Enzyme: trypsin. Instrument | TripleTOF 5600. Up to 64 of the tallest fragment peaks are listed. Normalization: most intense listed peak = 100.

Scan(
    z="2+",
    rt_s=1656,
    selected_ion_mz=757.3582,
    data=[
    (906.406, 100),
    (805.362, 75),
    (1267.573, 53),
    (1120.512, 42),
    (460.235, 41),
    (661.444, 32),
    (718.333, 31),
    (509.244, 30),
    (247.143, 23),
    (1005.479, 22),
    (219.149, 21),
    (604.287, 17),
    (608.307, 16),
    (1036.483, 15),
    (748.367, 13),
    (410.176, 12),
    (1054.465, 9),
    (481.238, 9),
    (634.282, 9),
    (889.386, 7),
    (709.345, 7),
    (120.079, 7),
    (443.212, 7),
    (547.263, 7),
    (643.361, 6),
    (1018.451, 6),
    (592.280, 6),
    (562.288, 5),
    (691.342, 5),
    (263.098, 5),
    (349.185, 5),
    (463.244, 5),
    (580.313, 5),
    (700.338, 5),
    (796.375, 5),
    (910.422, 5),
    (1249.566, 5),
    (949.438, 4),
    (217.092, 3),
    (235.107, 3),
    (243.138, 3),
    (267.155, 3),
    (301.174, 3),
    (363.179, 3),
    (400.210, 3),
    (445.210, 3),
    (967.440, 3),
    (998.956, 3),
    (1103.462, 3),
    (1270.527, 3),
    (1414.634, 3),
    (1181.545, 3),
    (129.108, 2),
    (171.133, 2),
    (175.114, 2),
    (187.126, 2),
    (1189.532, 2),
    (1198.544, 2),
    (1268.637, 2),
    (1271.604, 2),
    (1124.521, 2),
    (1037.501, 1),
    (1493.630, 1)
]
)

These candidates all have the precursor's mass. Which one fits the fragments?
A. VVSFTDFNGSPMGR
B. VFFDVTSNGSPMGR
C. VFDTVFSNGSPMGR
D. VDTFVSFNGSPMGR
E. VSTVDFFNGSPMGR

B, namely VFFDVTSNGSPMGR.

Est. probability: 0.99
Assigned peaks:
imm(F): 120.079
a2: 219.149
b2: 247.143
y3: 363.179
y4-NH3: 443.212
y4: 460.235
b4: 509.244
y5: 547.263
a5: 580.313
y6: 604.287
b5: 608.307
y12^2: 634.282
b6-H2O: 691.342
b6: 709.345
y7: 718.333
prec-H2O^2: 748.367
b7: 796.375
y8: 805.362
y9-NH3: 889.386
y9: 906.406
b8: 910.422
b9-H2O: 949.438
b9: 967.440
y10: 1005.479
b10-H2O: 1036.483
b10: 1054.465
y11-NH3: 1103.462
y11: 1120.512
y12-H2O: 1249.566
y12: 1267.573
y13: 1414.634